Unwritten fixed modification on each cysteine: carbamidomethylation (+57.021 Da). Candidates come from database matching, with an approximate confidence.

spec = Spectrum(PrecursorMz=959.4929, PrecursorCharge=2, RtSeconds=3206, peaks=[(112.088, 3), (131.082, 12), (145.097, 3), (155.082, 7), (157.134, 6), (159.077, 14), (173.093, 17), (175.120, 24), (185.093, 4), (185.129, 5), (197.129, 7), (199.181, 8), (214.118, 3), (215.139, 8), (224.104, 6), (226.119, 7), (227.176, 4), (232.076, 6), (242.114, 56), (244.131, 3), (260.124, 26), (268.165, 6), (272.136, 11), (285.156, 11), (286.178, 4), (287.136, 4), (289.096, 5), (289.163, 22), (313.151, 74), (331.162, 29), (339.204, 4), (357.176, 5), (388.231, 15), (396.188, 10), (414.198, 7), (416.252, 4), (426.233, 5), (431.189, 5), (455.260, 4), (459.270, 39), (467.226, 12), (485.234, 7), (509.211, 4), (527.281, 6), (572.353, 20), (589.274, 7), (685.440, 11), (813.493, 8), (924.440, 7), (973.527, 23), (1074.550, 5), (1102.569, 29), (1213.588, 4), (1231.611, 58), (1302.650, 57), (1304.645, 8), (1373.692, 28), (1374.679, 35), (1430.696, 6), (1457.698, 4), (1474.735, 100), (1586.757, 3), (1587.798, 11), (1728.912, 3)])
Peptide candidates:
#1 SATAITAAEECQLLAVNR [firm, 99%]
Modifications: only the fixed ones
Molecular formula: C79H136N24O29S
Calculated monoisotopic mass: 1916.9626 Da
Error: +4.5 ppm
Share of listed intensity explained: 82%
Backbone bonds with an ion: 16 of 17
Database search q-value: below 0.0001
Residues the ladder does not order: S1-A2
Peak labels:
- 1474.735: y13
- 313.151: b4-H2O
- 1231.611: y10
- 1302.650: y11
- 242.114: b3-H2O
- 459.270: y4
- 331.162: b4
- 1102.569: y9
- 1373.692: y12
- 260.124: b3
- 175.120: y1
- 973.527: y8
- 289.163: y2
- 572.353: y5
- 173.093: internal AT
- 388.231: y3
- 159.077: b2
- 131.082: a2
- 685.440: y6
- 285.156: internal AVN
- 272.136: y2-NH3
- 199.181: internal LL-CO
- 215.139: internal IT
- 813.493: y7
- 155.082: internal AT-H2O
- 197.129: internal IT-H2O
- 226.119: internal ATA-H2O
- 268.165: internal TAI-H2O
- 527.281: b6-H2O
- 157.134: internal AI-CO
- 185.129: internal AI
- 426.233: b5-H2O
- 289.096: internal CQ
- 227.176: internal LL
- 286.178: internal TAI
- 1457.698: y13-NH3
- 112.088: Imm-R-NH3
- 214.118: internal VN
- 244.131: internal ATA
- 145.097: internal AT-CO

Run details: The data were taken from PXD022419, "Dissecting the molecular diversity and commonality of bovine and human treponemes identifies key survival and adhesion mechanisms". The protease used was trypsin. The spectra were recorded on Q Exactive.